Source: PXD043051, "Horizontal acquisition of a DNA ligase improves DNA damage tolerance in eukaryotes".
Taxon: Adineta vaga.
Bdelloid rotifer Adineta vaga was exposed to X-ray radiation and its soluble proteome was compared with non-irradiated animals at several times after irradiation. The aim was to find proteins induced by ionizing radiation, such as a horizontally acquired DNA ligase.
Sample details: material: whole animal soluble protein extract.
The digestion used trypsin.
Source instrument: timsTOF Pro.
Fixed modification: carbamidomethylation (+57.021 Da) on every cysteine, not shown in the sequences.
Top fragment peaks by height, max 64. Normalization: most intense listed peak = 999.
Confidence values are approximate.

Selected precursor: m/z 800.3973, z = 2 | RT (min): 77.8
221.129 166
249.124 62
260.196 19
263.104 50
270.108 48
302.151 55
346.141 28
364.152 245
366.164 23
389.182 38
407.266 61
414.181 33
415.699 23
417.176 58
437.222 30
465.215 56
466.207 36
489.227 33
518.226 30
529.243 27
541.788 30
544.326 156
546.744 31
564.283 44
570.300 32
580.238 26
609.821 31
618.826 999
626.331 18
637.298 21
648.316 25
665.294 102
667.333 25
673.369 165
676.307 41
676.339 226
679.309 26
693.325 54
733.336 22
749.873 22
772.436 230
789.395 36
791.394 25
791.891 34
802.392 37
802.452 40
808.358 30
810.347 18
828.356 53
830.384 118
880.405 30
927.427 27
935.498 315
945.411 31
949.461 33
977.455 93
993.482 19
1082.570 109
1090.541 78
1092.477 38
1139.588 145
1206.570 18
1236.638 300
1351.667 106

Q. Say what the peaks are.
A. 260.20 (y2+); 407.27 (y3+); 544.33 (y4+); 673.37 (y5+); 772.44 (y6+); 935.50 (y7+); 1082.57 (y8+); 541.79 (y8++); 1139.59 (y9+); 570.30 (y9++); 1236.64 (y10+); 618.83 (y10++); 1351.67 (y11+); 676.34 (y11++); 749.87 (y12++); 249.12 (b2+); 364.15 (b3+); 518.23 (b5+); 665.29 (b6+); 828.36 (b7+); 927.43 (b8+); 609.82 (y10-H2O++); 667.33 (y11-H2O++); 346.14 (b3-H2O+); 810.35 (b7-H2O+); 221.13 (a2+); 637.30 (a6+); 791.39 (precursor-H2O++); 791.89 (precursor-NH3++); 263.10 (FD internal); 270.11 (DPG internal); 302.15 (PGF internal); 414.18 (EHF internal); 417.18 (FDPG internal); 465.22 (PGFY internal); 529.24 (YVEH internal); 564.28 (PGFYV internal); 693.33 (PGFYVE internal)

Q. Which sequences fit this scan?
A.
- TFDPGFYVEHFIK: 99%

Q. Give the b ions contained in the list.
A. b2, b3, b5, b6, b7 and b8.